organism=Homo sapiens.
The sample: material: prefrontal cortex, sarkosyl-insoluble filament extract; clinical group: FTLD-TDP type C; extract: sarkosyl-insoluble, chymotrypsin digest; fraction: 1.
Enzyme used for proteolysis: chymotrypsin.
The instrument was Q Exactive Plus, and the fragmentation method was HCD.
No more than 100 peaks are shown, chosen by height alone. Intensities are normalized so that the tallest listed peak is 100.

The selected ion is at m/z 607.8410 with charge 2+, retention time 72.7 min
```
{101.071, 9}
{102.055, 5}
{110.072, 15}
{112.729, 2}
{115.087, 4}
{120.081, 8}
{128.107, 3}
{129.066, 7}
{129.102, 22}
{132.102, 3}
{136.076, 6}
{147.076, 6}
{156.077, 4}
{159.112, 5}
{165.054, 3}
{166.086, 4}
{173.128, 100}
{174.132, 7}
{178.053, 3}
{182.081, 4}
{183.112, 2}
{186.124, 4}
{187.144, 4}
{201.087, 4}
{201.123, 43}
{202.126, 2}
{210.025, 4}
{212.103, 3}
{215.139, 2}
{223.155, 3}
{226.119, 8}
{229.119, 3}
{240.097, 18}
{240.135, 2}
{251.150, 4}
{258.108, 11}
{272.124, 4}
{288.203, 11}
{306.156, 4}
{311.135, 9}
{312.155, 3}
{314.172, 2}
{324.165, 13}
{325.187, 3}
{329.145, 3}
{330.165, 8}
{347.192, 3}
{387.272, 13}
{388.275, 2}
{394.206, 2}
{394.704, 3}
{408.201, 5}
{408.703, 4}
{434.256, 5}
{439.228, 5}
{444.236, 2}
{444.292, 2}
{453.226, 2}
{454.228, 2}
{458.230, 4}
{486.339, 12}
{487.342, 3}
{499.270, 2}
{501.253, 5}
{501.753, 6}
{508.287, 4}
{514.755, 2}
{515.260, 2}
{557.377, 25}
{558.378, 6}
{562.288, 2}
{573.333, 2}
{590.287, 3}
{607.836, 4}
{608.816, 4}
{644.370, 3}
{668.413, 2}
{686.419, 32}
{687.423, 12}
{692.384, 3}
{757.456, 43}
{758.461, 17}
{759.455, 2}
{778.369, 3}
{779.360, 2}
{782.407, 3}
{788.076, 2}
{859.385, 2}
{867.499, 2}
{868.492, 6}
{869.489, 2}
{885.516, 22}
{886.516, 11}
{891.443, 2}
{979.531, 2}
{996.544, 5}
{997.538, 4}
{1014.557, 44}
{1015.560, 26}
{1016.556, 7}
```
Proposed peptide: TVEQAEAVVRL
Probability correct: 0.99
Mods: none
Chemical formula: C52H91N15O18
Theoretical neutral mass: 1213.6667 Da
Mass error: +0.7 ppm
Share of listed intensity explained: 70%
Cleavages seen: 9 of 10
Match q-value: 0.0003
From protein: Cytoplasmic dynein 1 heavy chain 1 (DYNC1H1, Q14204)
Stretches of unproven order: T1-V2
Ion assignments: 101.07 = imm(Q), 102.06 = imm(E), 132.10 = y1, 173.13 = a2, 174.13 = a2 13C, 183.11 = b2-H2O, 201.09 = AE internal, 201.12 = b2, 202.13 = b2 13C, 229.12 = VE internal, 240.10 = EQ-H2O internal, 258.11 = EQ internal, 272.12 = AEA internal, 288.20 = y2, 311.14 = EQA-H2O internal, 312.16 = b3-H2O, 329.15 = EQA internal, 330.17 = b3, 387.27 = y3, 388.28 = y3 13C, 434.26 = y8-H2O 2+, 486.34 = y4, 487.34 = y4 13C, 499.27 = y9-NH3 2+, 557.38 = y5, 558.38 = y5 13C, 607.84 = precursor 2+, 668.41 = y6-H2O, 686.42 = y6, 687.42 = y6 13C, 757.46 = y7, 758.46 = y7 13C, 867.50 = y8-H2O, 868.49 = y8-NH3, 869.49 = y8-NH3 13C, 885.52 = y8, 886.52 = y8 13C, 996.54 = y9-H2O, 997.54 = y9-H2O 13C, 1014.56 = y9, 1015.56 = y9 13C, 1016.56 = y9 13C2